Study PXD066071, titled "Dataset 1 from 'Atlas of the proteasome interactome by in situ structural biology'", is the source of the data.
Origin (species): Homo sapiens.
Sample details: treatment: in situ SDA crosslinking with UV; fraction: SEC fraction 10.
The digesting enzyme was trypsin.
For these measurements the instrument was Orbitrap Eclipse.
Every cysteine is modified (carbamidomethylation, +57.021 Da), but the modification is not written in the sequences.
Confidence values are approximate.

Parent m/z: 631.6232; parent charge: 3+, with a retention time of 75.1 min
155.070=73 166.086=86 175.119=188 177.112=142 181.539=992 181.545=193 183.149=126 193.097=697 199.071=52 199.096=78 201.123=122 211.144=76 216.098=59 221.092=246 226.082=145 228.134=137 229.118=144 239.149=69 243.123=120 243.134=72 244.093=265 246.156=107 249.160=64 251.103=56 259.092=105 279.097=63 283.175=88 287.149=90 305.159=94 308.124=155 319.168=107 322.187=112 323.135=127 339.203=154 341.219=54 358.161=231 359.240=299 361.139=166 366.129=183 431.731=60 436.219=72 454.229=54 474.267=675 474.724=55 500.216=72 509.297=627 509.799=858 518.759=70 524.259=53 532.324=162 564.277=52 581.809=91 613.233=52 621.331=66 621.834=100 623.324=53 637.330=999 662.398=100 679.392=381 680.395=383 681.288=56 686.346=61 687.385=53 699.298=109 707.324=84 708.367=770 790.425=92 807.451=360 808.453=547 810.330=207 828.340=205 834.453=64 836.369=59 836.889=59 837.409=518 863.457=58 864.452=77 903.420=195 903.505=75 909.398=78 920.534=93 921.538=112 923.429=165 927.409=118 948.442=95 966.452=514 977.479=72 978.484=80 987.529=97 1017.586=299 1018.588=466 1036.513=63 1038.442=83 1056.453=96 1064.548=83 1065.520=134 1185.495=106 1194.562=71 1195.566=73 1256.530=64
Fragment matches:
mz,ion
175.12,y1 +R
246.16,y2 +A
359.24,y3 +L
474.27,y4 +D
637.33,y5 +Y
319.17,y5 2+
708.37,y6 +A
837.41,y7 +Q(deam)
966.45,y8 +E
1065.52,y9 +V
1194.56,y10 +E
836.89,y14 2+
221.09,b2 +GY
308.12,b3 +S
699.30,b6 +YDL
828.34,b7 +E
927.41,b8 +V
1056.45,b9 +E
1185.50,b10 +Q(deam)
1256.53,b11 +A
948.44,y8-H2O
474.72,y8-H2O 2+
524.26,y9-H2O 2+
681.29,b6-H2O
810.33,b7-H2O
909.40,b8-H2O
1038.44,b9-H2O
193.10,a2
358.16,int(DLE)
366.13,int(SYD)
1195.57,y10 13C
Possible identities: {"GYSYDLEVEQ(deam)AYDLAR": "secure"}
Modifications: deamidation on Q10
Molecular formula: C84H121N19O31
Calculated mass: 1891.8476 Da
Explained intensity: 41%
Cleavages seen: 12 of 15
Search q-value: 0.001
Stretches of unproven order: G1-Y2, Y4-L6